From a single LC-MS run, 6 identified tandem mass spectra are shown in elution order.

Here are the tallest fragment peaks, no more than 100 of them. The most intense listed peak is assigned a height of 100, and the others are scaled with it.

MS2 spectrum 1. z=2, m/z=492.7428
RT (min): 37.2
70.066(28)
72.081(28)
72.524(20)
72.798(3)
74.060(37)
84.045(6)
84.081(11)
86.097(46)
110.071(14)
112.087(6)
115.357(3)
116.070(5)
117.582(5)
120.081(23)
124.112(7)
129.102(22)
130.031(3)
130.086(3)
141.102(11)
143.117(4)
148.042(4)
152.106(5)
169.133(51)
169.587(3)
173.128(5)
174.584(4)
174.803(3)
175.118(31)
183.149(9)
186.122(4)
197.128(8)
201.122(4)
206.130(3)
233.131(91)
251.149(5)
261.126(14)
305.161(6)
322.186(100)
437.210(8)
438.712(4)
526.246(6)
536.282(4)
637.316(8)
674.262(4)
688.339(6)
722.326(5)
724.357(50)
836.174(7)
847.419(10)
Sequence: M[+15.9949]ISTVDFR (confidence 0.99)
Share of listed intensity explained: 62%; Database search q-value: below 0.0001; Species: Nitrospira moscoviensis; Measured neutral mass: 983.471 Da
Peaks accounted for:
72.081,V immonium
74.060,T immonium
86.097,L/I immonium
112.087,R-NH3 immonium
120.081,F immonium
173.128,internal-IS-CO
175.118,y1
197.128,b2-CH4SO
201.122,internal-IS
233.131,a2
261.126,b2
305.161,y2-NH3
322.186,y2
437.210,y3
536.282,y4
724.357,y6

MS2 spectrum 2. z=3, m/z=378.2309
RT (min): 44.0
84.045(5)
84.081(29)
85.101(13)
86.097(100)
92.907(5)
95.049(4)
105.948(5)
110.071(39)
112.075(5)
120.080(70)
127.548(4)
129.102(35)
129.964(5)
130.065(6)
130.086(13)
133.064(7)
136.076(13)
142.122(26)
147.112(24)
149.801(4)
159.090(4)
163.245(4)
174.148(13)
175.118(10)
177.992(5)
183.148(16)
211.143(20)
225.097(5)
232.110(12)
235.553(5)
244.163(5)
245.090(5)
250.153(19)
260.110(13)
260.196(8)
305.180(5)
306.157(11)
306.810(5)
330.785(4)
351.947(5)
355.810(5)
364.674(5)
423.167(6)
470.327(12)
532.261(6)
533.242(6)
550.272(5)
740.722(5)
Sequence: QHGNLLPLLK (confidence 0.90)
Share of listed intensity explained: 44%; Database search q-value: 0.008; Species: Nitrospira moscoviensis; Measured neutral mass: 1131.671 Da
Peaks accounted for:
84.045,Q-NH3 immonium
84.081,K-NH3 immonium
86.097,L/I immonium
110.071,H immonium
129.102,y1-H2O
130.086,y1-NH3
147.112,y1
260.196,y2
470.327,y4
532.261,b5-H2O
533.242,b5-NH3
550.272,b5

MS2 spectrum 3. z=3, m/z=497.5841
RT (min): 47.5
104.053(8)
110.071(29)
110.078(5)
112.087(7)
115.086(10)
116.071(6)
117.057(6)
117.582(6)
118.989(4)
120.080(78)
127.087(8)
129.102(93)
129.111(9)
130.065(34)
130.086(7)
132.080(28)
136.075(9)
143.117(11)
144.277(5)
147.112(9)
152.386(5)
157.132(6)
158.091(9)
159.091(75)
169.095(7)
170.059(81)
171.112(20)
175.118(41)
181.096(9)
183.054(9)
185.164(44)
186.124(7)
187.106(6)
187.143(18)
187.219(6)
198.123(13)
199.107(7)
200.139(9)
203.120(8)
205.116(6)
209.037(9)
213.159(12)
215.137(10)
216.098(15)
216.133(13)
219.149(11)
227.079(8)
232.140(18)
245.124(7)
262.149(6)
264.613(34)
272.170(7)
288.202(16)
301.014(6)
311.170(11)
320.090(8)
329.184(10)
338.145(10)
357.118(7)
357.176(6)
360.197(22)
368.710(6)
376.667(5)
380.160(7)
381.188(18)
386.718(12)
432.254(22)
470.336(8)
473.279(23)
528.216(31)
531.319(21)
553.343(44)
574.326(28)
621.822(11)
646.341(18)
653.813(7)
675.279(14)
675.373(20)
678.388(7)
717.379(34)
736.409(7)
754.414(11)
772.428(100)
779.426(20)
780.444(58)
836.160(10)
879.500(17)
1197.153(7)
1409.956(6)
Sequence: HSGVM[+15.9949]FVADVAVSR (confidence 0.99)
Share of listed intensity explained: 26%; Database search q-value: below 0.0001; Species: Nitrospira moscoviensis; Measured neutral mass: 1489.730 Da
Peaks accounted for:
104.053,M immonium
110.071,H immonium
112.087,R-NH3 immonium
120.080,F immonium
129.111,R immonium
158.091,y1-NH3
175.118,y1
245.124,y2-NH3
262.149,y2
264.613,b5 2+
338.145,b6 2+
357.176,internal-ADVA
381.188,b4
432.254,y4
528.216,b5
531.319,y5
646.341,y6
675.279,b6
717.379,y7

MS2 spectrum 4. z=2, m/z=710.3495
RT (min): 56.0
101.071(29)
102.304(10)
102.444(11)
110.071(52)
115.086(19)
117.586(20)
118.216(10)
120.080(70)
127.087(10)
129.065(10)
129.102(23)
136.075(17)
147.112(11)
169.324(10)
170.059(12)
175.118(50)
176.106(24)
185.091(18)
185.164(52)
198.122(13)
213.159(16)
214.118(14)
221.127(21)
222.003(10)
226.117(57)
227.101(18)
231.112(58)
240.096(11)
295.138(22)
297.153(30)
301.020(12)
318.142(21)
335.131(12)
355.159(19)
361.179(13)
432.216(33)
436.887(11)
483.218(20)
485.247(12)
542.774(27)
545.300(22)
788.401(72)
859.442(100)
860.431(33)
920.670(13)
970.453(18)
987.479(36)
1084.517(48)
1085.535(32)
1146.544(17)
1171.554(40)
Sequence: FTSPQAGWIAGER (confidence 0.99)
Share of listed intensity explained: 44%; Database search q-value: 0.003; Species: Nitrospira moscoviensis; Measured neutral mass: 1418.684 Da
Peaks accounted for:
101.071,Q immonium
120.080,F immonium
175.118,y1
221.127,a2
231.112,b2-H2O
297.153,internal-PQA
318.142,b3-H2O
361.179,y3
432.216,y4
485.247,y9-H2O 2+
542.774,y10 2+
545.300,y5
788.401,y7
859.442,y8
987.479,y9

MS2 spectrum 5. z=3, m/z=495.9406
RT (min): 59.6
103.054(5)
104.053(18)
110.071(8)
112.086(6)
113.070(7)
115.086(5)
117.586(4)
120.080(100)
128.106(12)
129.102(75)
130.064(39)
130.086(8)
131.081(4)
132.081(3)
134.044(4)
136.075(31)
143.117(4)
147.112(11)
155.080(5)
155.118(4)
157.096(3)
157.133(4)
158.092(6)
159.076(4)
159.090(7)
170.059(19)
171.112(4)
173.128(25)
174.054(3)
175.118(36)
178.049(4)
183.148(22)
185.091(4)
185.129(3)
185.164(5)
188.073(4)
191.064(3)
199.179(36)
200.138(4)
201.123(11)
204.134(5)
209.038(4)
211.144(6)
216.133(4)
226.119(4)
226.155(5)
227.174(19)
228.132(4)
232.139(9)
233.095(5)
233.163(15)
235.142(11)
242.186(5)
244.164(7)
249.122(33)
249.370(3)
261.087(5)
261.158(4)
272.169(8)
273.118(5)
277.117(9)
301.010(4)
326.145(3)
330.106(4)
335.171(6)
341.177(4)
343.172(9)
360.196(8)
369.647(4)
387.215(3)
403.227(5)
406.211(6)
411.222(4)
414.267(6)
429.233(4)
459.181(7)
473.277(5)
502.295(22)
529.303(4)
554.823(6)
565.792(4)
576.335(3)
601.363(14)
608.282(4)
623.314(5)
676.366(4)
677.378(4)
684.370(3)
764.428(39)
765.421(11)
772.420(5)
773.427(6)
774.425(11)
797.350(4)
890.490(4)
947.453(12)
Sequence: VTPLKPLEAMAMGK (confidence 0.90)
Share of listed intensity explained: 19%; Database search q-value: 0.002; Species: Nitrospira moscoviensis; Measured neutral mass: 1484.800 Da
Peaks accounted for:
104.053,M immonium
129.102,y1-H2O
130.086,y1-NH3
147.112,y1
173.128,a2
201.123,b2
204.134,y2
335.171,y3
406.211,y4
576.335,b11 2+
608.282,y6
947.453,y9

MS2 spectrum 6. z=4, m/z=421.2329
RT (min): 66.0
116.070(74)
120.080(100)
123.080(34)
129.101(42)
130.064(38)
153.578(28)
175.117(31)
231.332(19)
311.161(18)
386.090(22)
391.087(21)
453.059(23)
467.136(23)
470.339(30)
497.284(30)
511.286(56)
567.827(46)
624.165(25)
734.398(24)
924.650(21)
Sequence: RRKPEAPWLFADVP (confidence 0.90)
Share of listed intensity explained: 45%; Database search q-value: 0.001; Species: Nitrospira moscoviensis; Measured neutral mass: 1680.902 Da
Peaks accounted for:
116.070,y1
120.080,F immonium
311.161,y11 4+
511.286,b8 2+
567.827,b9 2+
734.398,b12 2+

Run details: Taxonomy: Nitrospira moscoviensis. Recorded for this sample: run type: fraction series; strain: M-1; genome: NZ_CP011801.1; material: cells; medium: NOB mineral salts medium with nitrite; setting: membrane bioreactor, steady state; extract: soluble protein fraction, high pH reversed-phase fractionated; fraction: high pH fraction 6. Proteins were proteolysed with trypsin. Mass spectrometer used: Q Exactive.